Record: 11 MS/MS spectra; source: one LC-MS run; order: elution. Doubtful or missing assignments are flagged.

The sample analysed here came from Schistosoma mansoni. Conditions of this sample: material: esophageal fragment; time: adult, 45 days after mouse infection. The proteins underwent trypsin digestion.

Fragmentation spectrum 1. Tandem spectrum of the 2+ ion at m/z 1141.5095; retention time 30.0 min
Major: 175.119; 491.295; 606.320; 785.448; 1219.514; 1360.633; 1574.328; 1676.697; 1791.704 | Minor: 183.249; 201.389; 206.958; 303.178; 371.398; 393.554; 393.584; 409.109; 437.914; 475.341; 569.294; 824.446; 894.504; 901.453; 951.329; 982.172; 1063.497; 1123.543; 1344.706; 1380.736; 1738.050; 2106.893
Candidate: LIGANPSGEGGEDENVDDTSKR with a sodium ion in place of a proton (+21.982 Da) (unlocalised)
Confidence: 40%
Other possibilities: something unlisted - 60%
Peaks accounted for:
* 175.12 = y1
* 491.30 = y4
* 606.32 = y5
* 1063.50 = y9
* 1219.51 = b13
* 1676.70 = b17
* 1791.70 = b18

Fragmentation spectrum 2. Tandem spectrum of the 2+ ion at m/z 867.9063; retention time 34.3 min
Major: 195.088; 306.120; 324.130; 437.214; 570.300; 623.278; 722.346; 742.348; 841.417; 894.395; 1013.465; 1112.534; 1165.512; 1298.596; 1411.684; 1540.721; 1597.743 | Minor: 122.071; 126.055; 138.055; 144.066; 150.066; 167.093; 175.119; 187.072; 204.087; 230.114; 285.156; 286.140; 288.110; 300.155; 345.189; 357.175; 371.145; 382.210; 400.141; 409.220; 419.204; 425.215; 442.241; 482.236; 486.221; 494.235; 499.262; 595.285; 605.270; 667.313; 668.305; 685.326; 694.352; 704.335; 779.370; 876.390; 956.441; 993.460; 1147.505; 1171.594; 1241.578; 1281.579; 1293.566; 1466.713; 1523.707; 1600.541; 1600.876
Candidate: HGELGEVGDVGDAGPP(ox)GR
Confidence: 75%
Other possibilities: something unlisted - 25%
Peaks accounted for:
* 175.12 = y1
* 345.19 = y3
* 442.24 = y4
* 499.26 = y5
* 570.30 = y6
* 685.33 = y7
* 742.35 = y8
* 841.42 = y9
* 956.44 = y10
* 1013.47 = y11
* 1112.53 = y12
* 1241.58 = y13
* 1298.60 = y14
* 1411.68 = y15
* 1540.72 = y16
* 1597.74 = y17
* 195.09 = b2
* 324.13 = b3
* 437.21 = b4
* 494.24 = b5
* 623.28 = b6
* 722.35 = b7
* 779.37 = b8
* 894.40 = b9
* 993.46 = b10
* 1165.51 = b12
* 1293.57 = b14
* 425.22 = y4-NH3
* 482.24 = y5-NH3
* 667.31 = y7-H2O
* 668.31 = y7-NH3
* 1281.58 = y14-NH3
* 1523.71 = y16-NH3
* 306.12 = b3-H2O
* 419.20 = b4-H2O
* 605.27 = b6-H2O
* 704.34 = b7-H2O
* 876.39 = b9-H2O
* 1147.51 = b12-H2O
* 167.09 = a2
* 409.22 = a4
* 595.29 = a6
* 694.35 = a7
* 187.07 = internal-GE
* 286.14 = internal-GEV
* 300.16 = internal-GEL
* 357.18 = internal-GELG

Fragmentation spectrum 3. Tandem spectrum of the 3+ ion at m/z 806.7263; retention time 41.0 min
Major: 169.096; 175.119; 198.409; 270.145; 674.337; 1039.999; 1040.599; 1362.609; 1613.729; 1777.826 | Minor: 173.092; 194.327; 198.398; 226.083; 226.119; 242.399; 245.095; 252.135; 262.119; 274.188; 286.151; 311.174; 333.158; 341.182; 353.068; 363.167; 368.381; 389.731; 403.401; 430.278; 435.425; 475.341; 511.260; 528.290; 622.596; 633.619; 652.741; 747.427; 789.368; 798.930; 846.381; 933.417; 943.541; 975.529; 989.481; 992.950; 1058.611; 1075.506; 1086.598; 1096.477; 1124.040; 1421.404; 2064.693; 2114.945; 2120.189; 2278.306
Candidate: ATPATAQYPRPAPYSGN(deam)GWQQR
Confidence: 90%
Modifications: deamidation on N17 | Chemical formula: C107H156N32O33 | Monoisotopic mass: 2417.1513 Da | Explained intensity: 35% | Species: Schistosoma mansoni
Peaks accounted for:
* 175.12 = y1
* 674.34 = y5
* 789.37 = y6
* 846.38 = y7
* 933.42 = y8
* 1096.48 = y9
* 1777.83 = y15
* 173.09 = b2
* 270.15 = b3
* 341.18 = b4
* 286.15 = y2-NH3
* 252.14 = b3-H2O
* 363.17 = internal-AQY

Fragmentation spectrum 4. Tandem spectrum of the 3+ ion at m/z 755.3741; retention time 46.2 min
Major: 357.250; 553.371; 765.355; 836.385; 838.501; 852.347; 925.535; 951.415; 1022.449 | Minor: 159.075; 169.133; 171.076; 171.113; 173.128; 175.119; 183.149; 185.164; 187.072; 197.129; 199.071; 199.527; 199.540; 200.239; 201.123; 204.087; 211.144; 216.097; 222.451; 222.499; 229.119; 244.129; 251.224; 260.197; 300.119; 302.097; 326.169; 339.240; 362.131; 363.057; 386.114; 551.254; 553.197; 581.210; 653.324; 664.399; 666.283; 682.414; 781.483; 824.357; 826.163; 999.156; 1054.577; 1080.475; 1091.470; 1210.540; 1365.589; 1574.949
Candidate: GEN(deam)GENHLVASTESGVEPVPLK
Confidence: 95%
Modifications: deamidation on N3 | Chemical formula: C96H154N26O37 | Monoisotopic mass: 2263.0968 Da | Explained intensity: 75% | Species: Schistosoma mansoni
Peaks accounted for:
* 260.20 = y2
* 357.25 = y3
* 553.37 = y5
* 682.41 = y6
* 781.48 = y7
* 838.50 = y8
* 925.54 = y9
* 1054.58 = y10
* 187.07 = b2
* 302.10 = b3
* 852.35 = b8
* 951.42 = b9
* 1022.45 = b10
* 1210.54 = b12
* 339.24 = y3-H2O
* 664.40 = y6-H2O
* 1091.47 = b11-H2O
* 159.08 = a2
* 824.36 = a8
* 169.13 = internal-PV-CO
* 171.11 = internal-VA
* 183.15 = internal-PL-CO
* 197.13 = internal-PV
* 201.12 = internal-VE-CO
* 211.14 = internal-PL
* 229.12 = internal-VE
* 244.13 = internal-SGV
* 326.17 = internal-VEP

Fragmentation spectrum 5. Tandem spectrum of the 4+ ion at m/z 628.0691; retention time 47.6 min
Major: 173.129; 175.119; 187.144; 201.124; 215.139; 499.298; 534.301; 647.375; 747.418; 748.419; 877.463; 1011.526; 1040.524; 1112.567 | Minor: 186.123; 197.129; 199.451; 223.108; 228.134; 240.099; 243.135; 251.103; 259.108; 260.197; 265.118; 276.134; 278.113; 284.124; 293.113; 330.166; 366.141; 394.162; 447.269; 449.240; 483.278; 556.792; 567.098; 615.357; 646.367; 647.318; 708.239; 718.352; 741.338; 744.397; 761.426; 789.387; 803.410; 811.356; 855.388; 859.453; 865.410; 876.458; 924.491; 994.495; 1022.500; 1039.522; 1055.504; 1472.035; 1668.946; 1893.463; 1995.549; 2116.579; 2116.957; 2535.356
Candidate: SLELAEQHFQNVTSYNLSSGKR at M+1
Confidence: 98%
Modifications: none | Chemical formula: C108H170N32O37 | Monoisotopic mass: 2507.2405 Da | Explained intensity: 34% | Species: Schistosoma mansoni
Peaks accounted for:
* 175.12 = y1
* 447.27 = y4
* 534.30 = y5
* 647.38 = y6
* 761.43 = y7
* 924.49 = y8
* 1011.53 = y9
* 1112.57 = y10
* 556.79 = y10²⁺
* 201.12 = b2
* 330.17 = b3
* 1055.50 = b9
* 744.40 = y7-NH3
* 994.50 = y9-NH3
* 865.41 = b15-H2O²⁺
* 1022.50 = b18-H2O²⁺
* 173.13 = a2

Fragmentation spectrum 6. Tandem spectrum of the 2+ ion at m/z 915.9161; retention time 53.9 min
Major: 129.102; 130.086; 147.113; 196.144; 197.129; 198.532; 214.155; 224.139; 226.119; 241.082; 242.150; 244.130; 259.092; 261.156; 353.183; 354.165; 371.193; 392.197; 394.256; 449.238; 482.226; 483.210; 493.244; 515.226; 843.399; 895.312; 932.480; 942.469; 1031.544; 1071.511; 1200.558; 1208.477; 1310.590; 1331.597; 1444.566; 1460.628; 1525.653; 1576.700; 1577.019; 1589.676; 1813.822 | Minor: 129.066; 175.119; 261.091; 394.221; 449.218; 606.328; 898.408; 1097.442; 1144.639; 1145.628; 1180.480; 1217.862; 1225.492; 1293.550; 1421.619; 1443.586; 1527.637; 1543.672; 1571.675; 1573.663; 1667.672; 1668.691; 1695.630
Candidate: no confident match

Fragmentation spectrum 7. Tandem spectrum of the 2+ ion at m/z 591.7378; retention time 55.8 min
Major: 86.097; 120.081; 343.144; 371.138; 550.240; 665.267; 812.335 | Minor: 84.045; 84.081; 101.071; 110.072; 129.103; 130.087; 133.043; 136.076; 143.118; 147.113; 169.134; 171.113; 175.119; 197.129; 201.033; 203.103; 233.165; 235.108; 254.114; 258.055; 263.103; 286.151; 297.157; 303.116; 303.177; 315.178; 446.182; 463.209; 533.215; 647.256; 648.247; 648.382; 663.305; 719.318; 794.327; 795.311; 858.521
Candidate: C(pyrocam)GGLFDSC(cam)QR
Confidence: 75%
Other possibilities: something unlisted - 25%
Peaks accounted for:
* 175.12 = y1
* 303.18 = y2
* 463.21 = y3
* 550.24 = y4
* 665.27 = y5
* 812.34 = y6
* 201.03 = b2
* 258.06 = b3
* 371.14 = b4
* 286.15 = y2-NH3
* 446.18 = y3-NH3
* 533.22 = y4-NH3
* 647.26 = y5-H2O
* 648.25 = y5-NH3
* 794.33 = y6-H2O
* 795.31 = y6-NH3
* 343.14 = a4
* 143.12 = internal-GL-CO
* 171.11 = internal-GL
* 235.11 = internal-FD-CO
* 263.10 = internal-FD
* 84.05 = imm(Q-NH3)
* 86.10 = imm(L/I)
* 101.07 = imm(Q)
* 120.08 = imm(F)
* 133.04 = imm(C(cam))

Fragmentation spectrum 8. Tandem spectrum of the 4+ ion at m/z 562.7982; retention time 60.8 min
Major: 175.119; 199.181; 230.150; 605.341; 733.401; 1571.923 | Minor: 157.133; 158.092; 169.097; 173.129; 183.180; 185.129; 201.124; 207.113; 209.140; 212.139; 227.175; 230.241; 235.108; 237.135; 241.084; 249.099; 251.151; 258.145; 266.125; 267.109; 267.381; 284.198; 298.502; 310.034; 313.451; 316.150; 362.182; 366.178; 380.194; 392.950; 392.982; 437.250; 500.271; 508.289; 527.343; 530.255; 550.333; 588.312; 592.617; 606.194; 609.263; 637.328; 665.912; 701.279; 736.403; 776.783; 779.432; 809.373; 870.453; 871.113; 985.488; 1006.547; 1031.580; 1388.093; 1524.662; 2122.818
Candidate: (cam)-SLLEHVVSLDIDHQPAYVR
Confidence: 70%
Other possibilities: something unlisted - 30%
Peaks accounted for:
* 175.12 = y1
* 437.25 = y3
* 508.29 = y4
* 605.34 = y5
* 733.40 = y6
* 870.45 = y7
* 985.49 = y8
* 258.15 = b2
* 500.27 = b4
* 637.33 = b5
* 736.40 = b6
* 158.09 = y1-NH3
* 588.31 = y5-NH3
* 230.15 = a2
* 169.10 = internal-PA
* 173.13 = internal-SL-CO
* 199.18 = internal-LL-CO
* 201.12 = internal-SL
* 207.11 = internal-AY-CO
* 209.14 = internal-HV-CO
* 227.18 = internal-LL
* 235.11 = internal-AY
* 237.14 = internal-HV
* 249.10 = internal-EH-H2O
* 266.13 = internal-HQ
* 267.11 = internal-EH
* 316.15 = internal-SLD
* 362.18 = internal-LEH-H2O
* 366.18 = internal-EHV
* 380.19 = internal-LEH

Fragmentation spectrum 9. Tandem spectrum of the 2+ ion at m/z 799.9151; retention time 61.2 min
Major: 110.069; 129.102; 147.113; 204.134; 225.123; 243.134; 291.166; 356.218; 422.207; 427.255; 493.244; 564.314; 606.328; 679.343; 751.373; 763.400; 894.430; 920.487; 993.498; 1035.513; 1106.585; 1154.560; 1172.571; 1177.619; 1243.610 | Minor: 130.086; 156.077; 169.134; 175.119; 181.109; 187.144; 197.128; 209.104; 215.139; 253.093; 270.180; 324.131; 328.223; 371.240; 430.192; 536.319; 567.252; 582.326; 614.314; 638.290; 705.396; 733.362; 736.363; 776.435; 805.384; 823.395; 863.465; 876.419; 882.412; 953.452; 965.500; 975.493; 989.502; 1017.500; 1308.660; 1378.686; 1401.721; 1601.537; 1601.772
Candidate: (carb)-SILAHNGSAVIAMSGK
Confidence: 85%
Other possibilities: something unlisted - 15%
Modifications: carbamylation on the N-terminus | Chemical formula: C67H115N21O22S | Monoisotopic mass: 1597.8246 Da | Explained intensity: 54% | Species: Schistosoma mansoni
Peaks accounted for:
* 147.11 = y1
* 204.13 = y2
* 291.17 = y3
* 422.21 = y4
* 493.24 = y5
* 606.33 = y6
* 705.40 = y7
* 776.44 = y8
* 863.47 = y9
* 920.49 = y10
* 679.34 = b6
* 736.36 = b7
* 823.40 = b8
* 894.43 = b9
* 993.50 = b10
* 1106.59 = b11
* 1177.62 = b12
* 1308.66 = b13
* 129.10 = y1-H2O
* 130.09 = y1-NH3
* 1017.50 = y11-NH3
* 1154.56 = y12-NH3
* 805.38 = b8-H2O
* 876.42 = b9-H2O
* 975.49 = b10-H2O
* 1378.69 = b14-NH3
* 181.11 = internal-AH-CO
* 209.10 = internal-AH
* 110.07 = imm(H)

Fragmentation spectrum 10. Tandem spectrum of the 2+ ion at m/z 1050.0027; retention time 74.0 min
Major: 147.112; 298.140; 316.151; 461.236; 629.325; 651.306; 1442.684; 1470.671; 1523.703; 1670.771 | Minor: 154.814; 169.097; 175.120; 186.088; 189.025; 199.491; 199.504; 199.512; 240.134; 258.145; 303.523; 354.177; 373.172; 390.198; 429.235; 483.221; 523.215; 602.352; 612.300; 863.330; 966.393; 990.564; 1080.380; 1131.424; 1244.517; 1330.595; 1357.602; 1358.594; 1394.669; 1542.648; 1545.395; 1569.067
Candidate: DSLLFEEC(cam)DILIPAANEK, carrying a sodium ion in place of a proton (+21.982 Da) at an undetermined site
Confidence: 90%
Species: Schistosoma mansoni
Peaks accounted for:
* 147.11 = y1
* 390.20 = y3
* 461.24 = y4
* 629.33 = y6
* 1394.67 = y12
* 1523.70 = y13
* 1670.77 = y14
* 316.15 = b3
* 429.24 = b4
* 1131.42 = b9
* 1244.52 = b10
* 1357.60 = b11
* 1470.67 = b12
* 258.15 = y2-H2O
* 373.17 = y3-NH3
* 612.30 = y6-NH3
* 298.14 = b3-H2O
* 1442.68 = a12
* 169.10 = internal-PA
* 186.09 = internal-AN
* 240.13 = internal-PAA
* 354.18 = internal-PAAN
* 483.22 = internal-PAANE
* 1358.59 = b11+i

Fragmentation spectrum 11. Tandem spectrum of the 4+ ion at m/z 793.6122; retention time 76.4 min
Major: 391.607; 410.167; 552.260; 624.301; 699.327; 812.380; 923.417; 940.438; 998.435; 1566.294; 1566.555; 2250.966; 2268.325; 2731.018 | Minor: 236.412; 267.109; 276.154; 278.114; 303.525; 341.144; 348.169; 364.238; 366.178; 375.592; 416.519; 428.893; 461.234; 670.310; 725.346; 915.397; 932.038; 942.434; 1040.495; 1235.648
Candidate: HEVWFSETFPNESIENWVQSTYNAEK
Confidence: 90%
Modifications: none | Chemical formula: C144H199N35O47 | Monoisotopic mass: 3170.4258 Da | Explained intensity: 52%
Peaks accounted for:
* 276.15 = y2
* 461.23 = y4
* 624.30 = y5
* 725.35 = y6
* 812.38 = y7
* 940.44 = y8
* 670.31 = y11²⁺
* 267.11 = b2
* 366.18 = b3
* 552.26 = b4
* 699.33 = b5
* 915.40 = b7
* 923.42 = y8-NH3
* 348.17 = b3-H2O
* 998.44 = b8-H2O
* 278.11 = internal-YN
* 341.14 = internal-PNE